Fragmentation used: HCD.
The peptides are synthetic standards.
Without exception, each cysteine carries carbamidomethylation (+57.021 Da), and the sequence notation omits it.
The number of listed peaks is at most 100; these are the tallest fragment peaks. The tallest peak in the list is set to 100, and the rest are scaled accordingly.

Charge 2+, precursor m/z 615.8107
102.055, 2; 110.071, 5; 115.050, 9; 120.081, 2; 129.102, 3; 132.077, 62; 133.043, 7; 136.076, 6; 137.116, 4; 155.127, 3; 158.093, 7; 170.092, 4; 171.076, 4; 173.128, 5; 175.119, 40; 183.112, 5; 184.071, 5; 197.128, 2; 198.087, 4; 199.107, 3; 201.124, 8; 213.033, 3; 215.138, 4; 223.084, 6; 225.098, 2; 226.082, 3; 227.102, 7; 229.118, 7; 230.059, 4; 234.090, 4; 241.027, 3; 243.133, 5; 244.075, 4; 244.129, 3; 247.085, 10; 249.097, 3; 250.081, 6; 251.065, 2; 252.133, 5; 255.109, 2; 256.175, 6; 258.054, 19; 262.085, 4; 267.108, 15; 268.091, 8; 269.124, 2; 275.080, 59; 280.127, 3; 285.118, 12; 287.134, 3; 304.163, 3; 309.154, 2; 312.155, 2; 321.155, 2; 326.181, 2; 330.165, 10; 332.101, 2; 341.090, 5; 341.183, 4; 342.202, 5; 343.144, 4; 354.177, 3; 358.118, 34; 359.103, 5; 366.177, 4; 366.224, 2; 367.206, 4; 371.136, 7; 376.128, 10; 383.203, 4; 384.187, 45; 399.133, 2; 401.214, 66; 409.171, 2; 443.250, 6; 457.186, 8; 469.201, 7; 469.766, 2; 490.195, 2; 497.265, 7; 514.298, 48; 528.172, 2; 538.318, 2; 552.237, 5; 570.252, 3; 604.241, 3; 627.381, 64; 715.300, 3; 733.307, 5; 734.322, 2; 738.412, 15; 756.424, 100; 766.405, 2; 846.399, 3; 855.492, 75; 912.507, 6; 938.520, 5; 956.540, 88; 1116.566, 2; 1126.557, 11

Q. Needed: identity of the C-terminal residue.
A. Arginine, written R.

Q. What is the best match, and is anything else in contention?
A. NCTVEILPER
Reliability: secure

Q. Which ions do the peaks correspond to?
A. 756.424 [y6], 956.540 [y8], 855.492 [y7], 401.214 [y3], 627.381 [y5], 275.080 [b2], 514.298 [y4], 384.187 [y3-NH3], 175.119 [y1], 358.118 [b3-H2O], 258.054 [b2-NH3], 738.412 [y6-H2O], 330.165 [internal-TVE], 247.085 [a2], 376.128 [b3], 457.186 [b4-H2O], 201.124 [internal-TV], 227.102 [internal-PE], 133.043 [immonium C(cam)], 229.118 [internal-VE], 158.093 [y1-NH3], 443.250 [internal-TVEI], 243.133 [internal-EI], 173.128 [internal-TV-CO], 342.202 [internal-VEI], 183.112 [internal-TV-H2O], 359.103 [b3-NH3], 244.075 [internal-CT-H2O], 262.085 [internal-CT], 234.090 [internal-CT-CO], 383.203 [y3-H2O], 215.138 [internal-EI-CO], 199.107 [internal-PE-CO], 304.163 [y2], 604.241 [b5], 287.134 [y2-NH3], 312.155 [internal-TVE-H2O], 490.195 [internal-CTVE], 102.055 [immonium E], 469.766 [y8-H2O^2], 1116.566 [y9]

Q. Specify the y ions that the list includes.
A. y1, y2, y3, y4, y5, y6, y7, y8 and y9.

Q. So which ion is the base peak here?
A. Peak at m/z 756.424, assigned y6: the last 6 residues (EILPER), charge 1+.

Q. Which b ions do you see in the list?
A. b2, b3 and b5.

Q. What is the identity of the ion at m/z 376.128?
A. m/z 376.128: b3, the first 3 residues (NCT), charge 1+.